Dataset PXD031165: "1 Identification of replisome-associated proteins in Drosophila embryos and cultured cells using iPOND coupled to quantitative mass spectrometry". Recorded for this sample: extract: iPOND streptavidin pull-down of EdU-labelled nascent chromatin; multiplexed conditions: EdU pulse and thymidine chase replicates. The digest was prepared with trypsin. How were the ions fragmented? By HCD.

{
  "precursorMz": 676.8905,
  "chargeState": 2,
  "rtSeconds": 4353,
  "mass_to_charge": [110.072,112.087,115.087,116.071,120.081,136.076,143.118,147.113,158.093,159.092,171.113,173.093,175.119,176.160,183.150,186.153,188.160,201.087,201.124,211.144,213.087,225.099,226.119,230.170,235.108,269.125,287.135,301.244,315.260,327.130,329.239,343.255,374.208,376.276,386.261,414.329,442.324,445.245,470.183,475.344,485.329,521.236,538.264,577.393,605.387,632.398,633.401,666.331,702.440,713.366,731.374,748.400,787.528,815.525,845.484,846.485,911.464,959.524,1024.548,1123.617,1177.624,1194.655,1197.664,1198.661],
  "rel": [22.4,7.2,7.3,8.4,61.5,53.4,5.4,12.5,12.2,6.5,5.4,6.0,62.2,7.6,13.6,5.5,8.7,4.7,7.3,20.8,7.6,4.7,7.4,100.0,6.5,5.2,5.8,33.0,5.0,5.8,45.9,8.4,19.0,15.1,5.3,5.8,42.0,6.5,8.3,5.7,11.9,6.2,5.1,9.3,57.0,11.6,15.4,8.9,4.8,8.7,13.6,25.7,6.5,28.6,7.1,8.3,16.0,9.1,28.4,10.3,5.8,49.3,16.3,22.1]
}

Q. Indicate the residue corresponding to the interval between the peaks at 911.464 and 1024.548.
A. The residue matching the gap of 113.084 is leucine or isoleucine (L/I), residue mass 113.084.

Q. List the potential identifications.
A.
1. [+229.1629]-VLYPLYAER: 99%

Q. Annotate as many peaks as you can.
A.
- 175.119: y1
- 538.264: y4
- 748.400: y6
- 911.464: y7
- 1024.548: y8
- 329.239: b1
- 442.324: b2
- 605.387: b3
- 702.440: b4
- 815.525: b5
- 158.093: y1-NH3
- 287.135: y2-NH3
- 521.236: y4-NH3
- 731.374: y6-NH3
- 301.244: a1
- 414.329: a2
- 577.393: a3
- 787.528: a5
- 173.093: AE-CO internal
- 183.150: PL-CO internal
- 201.087: AE internal
- 211.144: PL internal
- 235.108: YA internal
- 374.208: LYP internal
- 445.245: PLYA internal
- 112.087: immonium R-NH3
- 136.076: immonium Y
- 230.170: whole tag

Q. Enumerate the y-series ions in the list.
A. y1, y4, y6, y7 and y8.